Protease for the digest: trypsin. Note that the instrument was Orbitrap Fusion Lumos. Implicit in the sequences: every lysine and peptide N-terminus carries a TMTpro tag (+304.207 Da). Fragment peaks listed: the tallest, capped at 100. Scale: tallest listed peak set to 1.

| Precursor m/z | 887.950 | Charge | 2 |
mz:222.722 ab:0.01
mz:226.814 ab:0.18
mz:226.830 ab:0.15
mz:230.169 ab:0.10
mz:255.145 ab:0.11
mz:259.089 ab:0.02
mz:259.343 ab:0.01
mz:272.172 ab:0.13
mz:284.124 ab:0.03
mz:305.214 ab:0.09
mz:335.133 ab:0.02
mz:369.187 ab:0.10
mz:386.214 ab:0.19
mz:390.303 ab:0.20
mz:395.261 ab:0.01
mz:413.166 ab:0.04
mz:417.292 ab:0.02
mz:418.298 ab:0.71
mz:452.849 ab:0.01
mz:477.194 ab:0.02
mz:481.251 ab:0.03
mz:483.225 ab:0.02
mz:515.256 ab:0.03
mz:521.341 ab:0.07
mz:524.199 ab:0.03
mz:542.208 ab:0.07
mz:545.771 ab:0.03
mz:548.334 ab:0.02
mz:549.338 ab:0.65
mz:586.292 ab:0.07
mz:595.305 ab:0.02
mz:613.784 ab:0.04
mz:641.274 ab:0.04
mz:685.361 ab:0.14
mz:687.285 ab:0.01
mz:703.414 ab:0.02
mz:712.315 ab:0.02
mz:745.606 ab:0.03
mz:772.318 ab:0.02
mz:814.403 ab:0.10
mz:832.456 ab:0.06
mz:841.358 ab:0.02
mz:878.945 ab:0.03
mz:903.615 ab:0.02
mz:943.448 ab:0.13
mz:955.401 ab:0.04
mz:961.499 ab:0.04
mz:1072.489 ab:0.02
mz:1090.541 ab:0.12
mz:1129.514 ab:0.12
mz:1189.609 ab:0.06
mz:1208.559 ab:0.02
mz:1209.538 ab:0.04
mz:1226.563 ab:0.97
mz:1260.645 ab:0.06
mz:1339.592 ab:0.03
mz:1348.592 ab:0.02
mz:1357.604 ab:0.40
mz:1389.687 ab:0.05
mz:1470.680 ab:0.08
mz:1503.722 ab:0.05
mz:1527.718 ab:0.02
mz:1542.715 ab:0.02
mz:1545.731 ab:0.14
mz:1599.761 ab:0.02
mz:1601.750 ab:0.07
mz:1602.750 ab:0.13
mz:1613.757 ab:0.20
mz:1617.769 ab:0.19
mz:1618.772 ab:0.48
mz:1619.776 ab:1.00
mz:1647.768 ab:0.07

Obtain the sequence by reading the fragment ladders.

The neutral mass is 1773.885 Da for the 2+ precursor at m/z 887.950.

y series, read from the C-terminus, starting from water plus a proton (19.018):
y2 272.172: +253.154 = maybe P + R; order not shown
y3 386.214: +114.042 = N
y4 515.256: +129.042 = E
y5 586.292: +71.036 = A
y6 685.361: +99.069 = V
y7 814.403: +129.042 = E
y8 943.448: +129.045 = E
y9 1072.489: +129.041 = E
y10 1129.514: +57.025 = G
y11 1226.563: +97.049 = P
y12 1357.604: +131.041 = M
Gap between the last y ion and the whole peptide (MH+): 417.29 = L/I with the terminal +304.21

Beginning at a proton (1.007), read the b ions from the N-terminus:
b1 418.298: +417.291 = L/I with the terminal +304.21
b2 549.338: +131.040 = M
b4 703.414: +154.076 = maybe G + P; order not shown
b5 832.456: +129.042 = E
b6 961.499: +129.043 = E
b7 1090.541: +129.042 = E
b8 1189.609: +99.068 = V
b9 1260.645: +71.036 = A
b10 1389.687: +129.042 = E
b11 1503.722: +114.035 = N
MH+ - H2O - last b ion: 253.16 = maybe P + R; order not shown

From these steps alone: LMPGEEEVAEN<253.154>. Any L could be I.

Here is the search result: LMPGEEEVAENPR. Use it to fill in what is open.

PR weighs 253.154, for the gap of 253.154.
The whole peptide comes to 1773.889 Da, against 1773.885 measured.

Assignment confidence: secure
Peak assignments:
1226.563 y11
418.298 b1
549.338 b2
1357.604 y12
390.303 a1
386.214 y3
685.361 y6
272.172 y2
943.448 y8
1090.541 b7
1129.514 y10
255.145 y2-NH3
814.403 y7
369.187 y3-NH3
305.214 whole tag
521.341 a2
542.208 internal PGEEE
586.292 y5
832.456 b5
1260.645 b9
1189.609 b8
1389.687 b10
1503.722 b11
613.784 y11++
413.166 internal PGEE
961.499 b6
1209.538 y11-NH3
641.274 internal PGEEEV
1339.592 y12-H2O
515.256 y4
878.945 precursor-H2O++
284.124 internal PGE
1072.489 y9
1208.559 y11-H2O
703.414 b4